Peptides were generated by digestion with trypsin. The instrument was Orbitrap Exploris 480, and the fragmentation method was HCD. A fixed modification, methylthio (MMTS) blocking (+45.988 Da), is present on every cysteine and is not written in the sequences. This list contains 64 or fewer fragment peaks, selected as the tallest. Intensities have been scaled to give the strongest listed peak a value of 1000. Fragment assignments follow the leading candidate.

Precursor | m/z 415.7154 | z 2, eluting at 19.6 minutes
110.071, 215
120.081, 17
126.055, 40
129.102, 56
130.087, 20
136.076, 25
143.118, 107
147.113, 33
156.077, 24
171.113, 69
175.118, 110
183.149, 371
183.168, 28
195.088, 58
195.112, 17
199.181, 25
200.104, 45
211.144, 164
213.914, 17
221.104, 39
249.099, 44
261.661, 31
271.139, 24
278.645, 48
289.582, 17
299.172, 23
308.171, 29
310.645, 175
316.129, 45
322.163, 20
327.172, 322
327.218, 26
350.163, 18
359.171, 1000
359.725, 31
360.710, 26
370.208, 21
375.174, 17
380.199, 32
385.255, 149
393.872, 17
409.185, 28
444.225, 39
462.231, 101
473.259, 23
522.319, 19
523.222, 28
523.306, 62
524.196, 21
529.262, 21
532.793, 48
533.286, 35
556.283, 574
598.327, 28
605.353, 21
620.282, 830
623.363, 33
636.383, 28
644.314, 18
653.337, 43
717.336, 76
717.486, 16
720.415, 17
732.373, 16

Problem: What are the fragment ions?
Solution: y1 +R (175.118); y3 +SM[+15.9949] (409.185); y5 +PN (620.282); y5^2+ (310.645); y6 +P (717.336); y6^2+ (359.171); b2 +LP (211.144); y5-CH4SO (556.283); y5-CH4SO^2+ (278.645); y6-CH4SO (653.337); y6-CH4SO^2+ (327.172); y6-H2O^2+ (350.163); a2 (183.149); int PP (195.112)

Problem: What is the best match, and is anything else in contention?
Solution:
- LPPNSM[+15.9949]R (95%)

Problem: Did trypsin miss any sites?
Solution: There are none.

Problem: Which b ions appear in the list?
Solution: b2.

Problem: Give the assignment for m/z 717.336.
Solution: You are looking at y6 at m/z 717.336, which corresponds to the last 6 residues (PPNSMR), charge 1+.